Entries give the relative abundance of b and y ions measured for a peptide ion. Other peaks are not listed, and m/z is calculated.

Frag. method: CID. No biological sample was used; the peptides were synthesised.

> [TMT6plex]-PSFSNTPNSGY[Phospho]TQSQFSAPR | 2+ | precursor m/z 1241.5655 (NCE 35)
[414.255,140] = b(2)
[430.241,130] = y(4)
[561.323,290] = b(3)
[577.309,250] = y(5)
[648.355,220] = b(4)
[704.798,30] = y(12)++
[705.368,110] = y(6)
[761.820,20] = y(13)++
[762.398,589] = b(5)
[792.400,400] = y(7)
[810.346,20] = y(14)++
[863.446,999] = b(6)
[920.458,130] = y(8)
[960.499,90] = b(7)
[961.407,20] = y(17)++
[1021.506,280] = y(9)
[1034.942,10] = y(18)++
[1074.542,290] = b(8)
[1078.458,130] = y(19)++
[1161.574,480] = b(9)
[1218.595,180] = b(10)
[1264.536,60] = y(10)
[1321.557,250] = y(11)
[1408.589,300] = y(12)
[1461.625,120] = b(11)
[1522.632,320] = y(13)
[1562.673,60] = b(12)
[1619.685,929] = y(14)
[1690.731,110] = b(13)
[1720.733,170] = y(15)
[1777.763,20] = b(14)
[1834.776,70] = y(16)
[1905.822,120] = b(15)
[1921.808,140] = y(17)

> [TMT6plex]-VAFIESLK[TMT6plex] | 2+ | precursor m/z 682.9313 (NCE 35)
[329.239,420] = b(1)
[376.276,839] = y(1)
[400.276,360] = b(2)
[489.360,300] = y(2)
[518.816,100] = y(7)++
[547.344,500] = b(3)
[576.392,440] = y(3)
[660.428,879] = b(4)
[705.434,440] = y(4)
[789.471,400] = b(5)
[818.518,420] = y(5)
[876.503,420] = b(6)
[965.587,440] = y(6)
[989.587,460] = b(7)
[1036.624,999] = y(7)

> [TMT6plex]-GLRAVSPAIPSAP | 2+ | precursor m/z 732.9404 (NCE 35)
[371.193,150] = y(4)
[491.306,60] = b(8)++
[547.848,340] = b(9)++
[555.314,10] = y(6)
[556.377,10] = b(3)
[589.848,10] = y(12)++
[596.374,90] = b(10)++
[627.414,10] = b(4)
[639.890,270] = b(11)++
[652.366,50] = y(7)
[675.409,999] = b(12)++
[813.514,40] = b(6)
[981.604,50] = b(8)
[1094.688,679] = b(9)
[1278.773,10] = b(11)
[1349.810,20] = b(12)

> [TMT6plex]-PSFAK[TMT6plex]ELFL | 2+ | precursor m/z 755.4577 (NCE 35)
[414.255,50] = b(2)
[495.313,110] = b(5)++
[559.834,819] = b(6)++
[561.323,130] = b(3)
[592.350,10] = y(8)++
[616.376,959] = b(7)++
[632.361,60] = b(4)
[689.910,999] = b(8)++
[878.555,60] = y(5)
[949.592,80] = y(6)
[1096.660,50] = y(7)
[1118.661,20] = b(6)
[1183.692,40] = y(8)